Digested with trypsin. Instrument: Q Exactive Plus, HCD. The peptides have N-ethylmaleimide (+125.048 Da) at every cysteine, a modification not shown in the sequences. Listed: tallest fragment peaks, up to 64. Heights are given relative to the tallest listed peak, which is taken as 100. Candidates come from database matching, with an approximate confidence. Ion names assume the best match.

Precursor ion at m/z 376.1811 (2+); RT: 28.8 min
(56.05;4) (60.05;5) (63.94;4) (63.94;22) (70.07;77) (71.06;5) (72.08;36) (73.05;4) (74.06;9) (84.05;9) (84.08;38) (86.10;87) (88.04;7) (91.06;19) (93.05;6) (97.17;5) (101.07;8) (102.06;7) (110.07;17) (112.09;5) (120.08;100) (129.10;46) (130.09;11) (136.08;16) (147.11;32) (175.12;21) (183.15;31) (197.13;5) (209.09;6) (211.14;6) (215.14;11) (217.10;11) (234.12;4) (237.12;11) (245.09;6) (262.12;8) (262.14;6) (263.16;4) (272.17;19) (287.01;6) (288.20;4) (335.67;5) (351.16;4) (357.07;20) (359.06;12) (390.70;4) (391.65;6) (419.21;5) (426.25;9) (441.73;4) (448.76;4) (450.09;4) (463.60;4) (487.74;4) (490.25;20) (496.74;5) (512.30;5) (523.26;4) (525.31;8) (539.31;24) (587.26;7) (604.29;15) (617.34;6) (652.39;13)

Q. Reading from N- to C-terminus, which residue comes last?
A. It is arginine (R).

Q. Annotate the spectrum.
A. {"70.07": "imm(P)", "112.09": "imm(R-NH3)", "120.08": "imm(F)", "175.12": "y1", "234.12": "a3", "262.12": "b3", "272.17": "y2", "419.21": "y3", "426.25": "y4-CH4SO", "490.25": "y4", "587.26": "y6-NH3", "604.29": "y6"}

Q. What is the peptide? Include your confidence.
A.
1) FGGAM[+15.9949]PR | 99%

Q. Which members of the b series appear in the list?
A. b3.

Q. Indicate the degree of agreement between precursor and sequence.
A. Calculated m/z: 376.1814; error: -0.9 ppm.

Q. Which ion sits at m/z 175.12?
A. m/z 175.12 is assigned as y1, that is, the last residue (R), charge 1+.

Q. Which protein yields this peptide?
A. IP14890p (CG15086, Q1RKX9), residues 48 to 54.